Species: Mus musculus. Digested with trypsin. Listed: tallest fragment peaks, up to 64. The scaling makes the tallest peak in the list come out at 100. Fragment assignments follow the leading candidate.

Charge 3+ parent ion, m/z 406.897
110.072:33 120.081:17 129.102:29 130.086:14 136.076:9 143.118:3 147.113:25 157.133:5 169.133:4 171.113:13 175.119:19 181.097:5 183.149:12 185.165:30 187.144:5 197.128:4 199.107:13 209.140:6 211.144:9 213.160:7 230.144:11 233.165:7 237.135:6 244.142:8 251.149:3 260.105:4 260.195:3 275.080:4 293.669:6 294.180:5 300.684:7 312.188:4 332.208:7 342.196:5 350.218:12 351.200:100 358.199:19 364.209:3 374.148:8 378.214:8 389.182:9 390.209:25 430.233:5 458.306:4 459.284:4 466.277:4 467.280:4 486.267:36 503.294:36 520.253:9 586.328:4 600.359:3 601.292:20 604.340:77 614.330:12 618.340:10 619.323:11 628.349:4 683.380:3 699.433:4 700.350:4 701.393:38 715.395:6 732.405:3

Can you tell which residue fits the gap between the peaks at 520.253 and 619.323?
Here the gap is 99.070, a match for valine (V) with its residue mass of 99.068.

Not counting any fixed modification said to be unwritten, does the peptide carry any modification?
Yes, this peptide has carbamidomethylation on C7.

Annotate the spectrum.
y1 at 147.113; y4 at 520.253; y5 at 619.323; y6 at 732.405; b2 at 237.135; b3 at 350.218; b4^2+ at 244.142; b5 at 600.359; b5^2+ at 300.684; b6 at 699.433; b7^2+ at 430.233; y1-18 at 129.102; y1-17 at 130.086; b3-18 at 332.208; a2 at 209.140; internal VC(+57.02)N at 374.148; H immonium at 110.072

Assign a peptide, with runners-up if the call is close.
{"HVLHLVC(+57.02)NVK": "confident, 99%"}
Another precursor seems to contribute: LPTISQR, 2+, precursor 407.74. Ions: y1 at 175.119; b2 at 211.144; y3 at 390.209; y4 at 503.294; y5 at 604.340; y6 at 701.393